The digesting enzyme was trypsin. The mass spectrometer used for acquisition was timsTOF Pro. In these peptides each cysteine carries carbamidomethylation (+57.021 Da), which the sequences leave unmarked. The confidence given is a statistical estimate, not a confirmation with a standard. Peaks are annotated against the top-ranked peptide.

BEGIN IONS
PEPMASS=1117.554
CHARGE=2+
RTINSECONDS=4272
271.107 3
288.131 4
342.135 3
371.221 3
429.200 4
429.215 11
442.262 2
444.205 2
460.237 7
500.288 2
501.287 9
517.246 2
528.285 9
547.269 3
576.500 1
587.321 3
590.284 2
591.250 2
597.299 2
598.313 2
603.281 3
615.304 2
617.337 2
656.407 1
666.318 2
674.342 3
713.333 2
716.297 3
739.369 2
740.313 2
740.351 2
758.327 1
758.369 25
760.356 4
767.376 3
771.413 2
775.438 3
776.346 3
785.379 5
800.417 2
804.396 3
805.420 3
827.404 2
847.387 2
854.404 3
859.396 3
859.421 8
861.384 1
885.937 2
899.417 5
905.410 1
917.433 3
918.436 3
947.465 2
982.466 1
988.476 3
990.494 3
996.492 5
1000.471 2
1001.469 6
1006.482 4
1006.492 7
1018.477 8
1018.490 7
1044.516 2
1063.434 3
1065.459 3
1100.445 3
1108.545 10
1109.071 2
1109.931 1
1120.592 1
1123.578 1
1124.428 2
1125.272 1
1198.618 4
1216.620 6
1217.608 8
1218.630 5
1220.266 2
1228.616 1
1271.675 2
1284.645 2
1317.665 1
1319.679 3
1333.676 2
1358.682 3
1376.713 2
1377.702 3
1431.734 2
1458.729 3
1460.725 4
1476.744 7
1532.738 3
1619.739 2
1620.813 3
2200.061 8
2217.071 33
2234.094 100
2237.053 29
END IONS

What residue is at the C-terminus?
It is lysine (K).

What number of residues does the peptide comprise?
It contains 20 residues.

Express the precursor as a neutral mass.
The value is 2233.093 Da, the product of (m/z − 1.00728) and 2.

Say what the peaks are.
429.215,b3
460.237,y4
500.288,a4
528.285,b4
547.269,y5
587.321,a5
597.299,b5-18
615.304,b5
740.351,y7-18
758.369,y7
785.379,b7-18
859.421,y8
899.417,b8-18
917.433,b8
918.436,b8+i
988.476,y9-18
990.494,a9
996.492,y18^2
1000.471,b9-18
1001.469,b9-17
1006.482,y9
1018.490,b9
1108.545,parent-18^2
1198.618,y11-18
1216.620,y11
1228.616,b11
1317.665,y12
1358.682,b12-17
1431.734,y13
1458.729,b13-18
1476.744,b13
1532.738,y14
2234.094,parent

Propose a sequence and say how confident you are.
IEWVSSTNTPIFTPNSPDTK
Confidence: confident, 99%

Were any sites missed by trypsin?
Zero.

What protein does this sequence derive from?
Hypothetical lipoprotein (Fjoh_1436, A5FJZ6), residues 183 to 202.

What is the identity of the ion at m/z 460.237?
The peak at m/z 460.237 belongs to y4, i.e. the last 4 residues (PDTK), charge 1+.

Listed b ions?
b3, b4, b5, b8, b9, b11 and b13.